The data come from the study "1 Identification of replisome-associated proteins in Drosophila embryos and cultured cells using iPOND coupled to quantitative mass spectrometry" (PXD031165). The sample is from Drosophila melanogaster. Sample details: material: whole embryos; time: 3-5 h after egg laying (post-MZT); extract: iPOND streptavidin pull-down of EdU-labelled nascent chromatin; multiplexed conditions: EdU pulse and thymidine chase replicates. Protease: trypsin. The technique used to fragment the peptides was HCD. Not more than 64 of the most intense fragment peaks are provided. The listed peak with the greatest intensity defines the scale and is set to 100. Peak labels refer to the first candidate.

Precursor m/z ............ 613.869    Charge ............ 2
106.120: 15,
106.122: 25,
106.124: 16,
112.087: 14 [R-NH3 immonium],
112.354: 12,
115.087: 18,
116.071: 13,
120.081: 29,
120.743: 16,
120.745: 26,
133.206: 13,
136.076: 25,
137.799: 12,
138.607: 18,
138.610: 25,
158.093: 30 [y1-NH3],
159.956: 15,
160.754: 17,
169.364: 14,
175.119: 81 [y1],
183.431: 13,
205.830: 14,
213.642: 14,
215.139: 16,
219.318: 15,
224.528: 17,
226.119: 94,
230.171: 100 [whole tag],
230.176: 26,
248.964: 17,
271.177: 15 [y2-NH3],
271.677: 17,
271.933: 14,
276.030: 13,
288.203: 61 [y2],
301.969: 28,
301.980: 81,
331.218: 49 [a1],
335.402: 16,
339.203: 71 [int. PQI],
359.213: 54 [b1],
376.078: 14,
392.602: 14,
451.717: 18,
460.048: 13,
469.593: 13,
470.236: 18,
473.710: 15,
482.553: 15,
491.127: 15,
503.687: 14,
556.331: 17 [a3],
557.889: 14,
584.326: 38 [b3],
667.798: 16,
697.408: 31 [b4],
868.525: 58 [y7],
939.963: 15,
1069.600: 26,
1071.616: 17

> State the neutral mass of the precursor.
1225.723 Da = 2 × (m/z − 1.00728).

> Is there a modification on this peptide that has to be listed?
Yes, the peptide carries a TMT 6/10/11-plex tag on the N-terminus.

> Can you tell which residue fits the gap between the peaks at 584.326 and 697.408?
The observed gap, 113.082, agrees with the residue mass of leucine or isoleucine (L/I), 113.084.

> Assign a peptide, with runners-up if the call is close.
(+229.16)-EPQIIELR
Confidence: probable

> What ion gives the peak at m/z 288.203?
m/z 288.203 is assigned as y2, that is, the last 2 residues (LR), charge 1+.

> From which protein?
LD45836p (Vps37B, Q9VN88), residues 64 to 71.

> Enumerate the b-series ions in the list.
b1, b3 and b4.